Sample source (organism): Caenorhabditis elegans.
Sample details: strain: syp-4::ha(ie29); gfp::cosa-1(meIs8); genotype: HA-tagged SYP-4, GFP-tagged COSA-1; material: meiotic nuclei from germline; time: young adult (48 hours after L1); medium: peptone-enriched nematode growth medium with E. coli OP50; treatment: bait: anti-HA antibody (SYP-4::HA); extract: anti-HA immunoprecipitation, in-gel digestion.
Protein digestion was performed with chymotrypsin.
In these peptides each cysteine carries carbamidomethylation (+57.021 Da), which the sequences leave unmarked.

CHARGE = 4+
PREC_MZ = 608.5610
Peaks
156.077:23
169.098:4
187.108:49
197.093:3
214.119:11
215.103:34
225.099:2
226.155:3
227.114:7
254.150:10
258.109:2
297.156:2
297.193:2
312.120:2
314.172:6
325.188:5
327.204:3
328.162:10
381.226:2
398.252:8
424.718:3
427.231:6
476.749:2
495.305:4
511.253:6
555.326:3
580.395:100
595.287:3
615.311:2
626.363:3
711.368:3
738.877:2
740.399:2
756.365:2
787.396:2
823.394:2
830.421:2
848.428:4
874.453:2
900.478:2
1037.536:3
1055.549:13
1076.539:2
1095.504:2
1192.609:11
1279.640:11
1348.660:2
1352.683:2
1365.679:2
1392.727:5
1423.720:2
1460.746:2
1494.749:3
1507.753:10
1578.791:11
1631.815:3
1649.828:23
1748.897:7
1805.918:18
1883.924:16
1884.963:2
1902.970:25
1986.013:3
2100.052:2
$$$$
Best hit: DVVNTPGVAADLSHIDSNAKVTAH
Estimated confidence: very high
Mods: none
Precursor mass error: +0.4 ppm
Intensity explained: 63%
Backbone bonds with an ion: 19 of 23
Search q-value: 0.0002
From protein: Malate dehydrogenase, mitochondrial (mdh-2, O02640)
Location: 61-84
Taxon: Caenorhabditis elegans
Neutral mass: 2430.215 Da
Specificity: one end was not made by the enzyme
Peak annotations:
187.11 → a2
215.10 → b2
1902.97 → y19
1649.83 → y16
156.08 → y1
1805.92 → y18
1055.55 → y10
214.12 → y4 2+
1279.64 → y12
1192.61 → y11
1578.79 → y15
1507.75 → y14
328.16 → y3
254.15 → int. PGV
1748.90 → y17
227.11 → y2
511.25 → b5-H2O
427.23 → y4
314.17 → b3
325.19 → int. PGVA
1392.73 → y13
1037.54 → y10-H2O
1631.82 → y16-H2O
555.33 → y5
1986.01 → y20-H2O
197.09 → b2-H2O
626.36 → y6
1884.96 → y19-H2O
225.10 → int. SH
258.11 → int. AAD
740.40 → y7
2100.05 → y21-H2O